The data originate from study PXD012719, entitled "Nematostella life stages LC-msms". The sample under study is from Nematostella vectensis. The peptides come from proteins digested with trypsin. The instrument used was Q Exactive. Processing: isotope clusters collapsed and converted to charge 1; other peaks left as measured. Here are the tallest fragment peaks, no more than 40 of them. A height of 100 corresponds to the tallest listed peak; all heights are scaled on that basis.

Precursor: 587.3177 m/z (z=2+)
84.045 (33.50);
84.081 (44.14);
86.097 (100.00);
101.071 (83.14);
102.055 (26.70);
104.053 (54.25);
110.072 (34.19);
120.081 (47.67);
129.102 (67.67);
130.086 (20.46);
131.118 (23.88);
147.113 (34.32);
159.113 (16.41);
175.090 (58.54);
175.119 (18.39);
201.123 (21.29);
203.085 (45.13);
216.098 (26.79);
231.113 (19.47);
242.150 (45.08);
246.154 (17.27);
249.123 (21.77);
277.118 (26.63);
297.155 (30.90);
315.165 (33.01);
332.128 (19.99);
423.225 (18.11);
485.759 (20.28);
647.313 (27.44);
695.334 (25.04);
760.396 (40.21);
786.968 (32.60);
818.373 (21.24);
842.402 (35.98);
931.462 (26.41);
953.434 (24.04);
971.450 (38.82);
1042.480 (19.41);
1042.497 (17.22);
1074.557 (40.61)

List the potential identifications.
* VSQVISHKEF: 99%

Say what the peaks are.
86.097 imm(L/I); 101.071 imm(Q); 120.081 imm(F); 84.081 imm(K-17); 1074.557 y9; 760.396 y6; 110.072 imm(H); 84.045 imm(E-18); 315.165 b3; 297.155 b3-18; 647.313 y5; 102.055 imm(E); 277.118 y2-18; 423.225 y3; 159.113 a2